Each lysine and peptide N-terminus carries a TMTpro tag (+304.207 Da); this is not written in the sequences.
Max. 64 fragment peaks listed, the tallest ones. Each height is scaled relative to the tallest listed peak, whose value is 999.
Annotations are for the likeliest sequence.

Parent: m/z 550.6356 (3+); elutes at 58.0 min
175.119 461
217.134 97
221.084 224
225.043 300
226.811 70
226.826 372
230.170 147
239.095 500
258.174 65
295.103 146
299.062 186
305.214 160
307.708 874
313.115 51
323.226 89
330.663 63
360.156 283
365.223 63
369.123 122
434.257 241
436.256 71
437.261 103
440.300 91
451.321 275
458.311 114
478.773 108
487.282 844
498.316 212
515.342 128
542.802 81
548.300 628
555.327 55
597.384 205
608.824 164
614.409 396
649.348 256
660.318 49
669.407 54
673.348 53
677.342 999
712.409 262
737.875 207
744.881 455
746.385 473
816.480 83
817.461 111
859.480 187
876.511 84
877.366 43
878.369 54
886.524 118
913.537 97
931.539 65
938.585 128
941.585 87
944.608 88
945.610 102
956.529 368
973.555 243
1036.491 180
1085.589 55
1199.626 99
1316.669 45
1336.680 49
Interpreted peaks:
175.119  y1
515.342  y4
258.174  y4^2+
614.409  y5
307.708  y5^2+
365.223  y6^2+
876.511  y7
973.555  y8
487.282  y8^2+
608.824  y10^2+
434.257  b1
548.300  b2
677.342  b3
1036.491  b6
498.316  y4-NH3
597.384  y5-NH3
712.409  y6-NH3
859.480  y7-NH3
956.529  y8-NH3
478.773  y8-NH3^2+
542.802  y9-H2O^2+
1199.626  y10-NH3
660.318  b3-NH3
649.348  a3
360.156  internal PFD
440.300  internal VALR
305.214  intact tag
Rank 1: ENEPFDVALRR
Chance of being right: 99%
Could also be: none in contention
PTMs: only the fixed ones
Molecular formula: C66[13C]7H117N19[15N]2O22
Monoisotopic mass: 1648.8858 Da
Share of listed intensity explained: 59%
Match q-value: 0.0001

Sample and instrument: enzyme=trypsin. Data were collected on Orbitrap Fusion Lumos.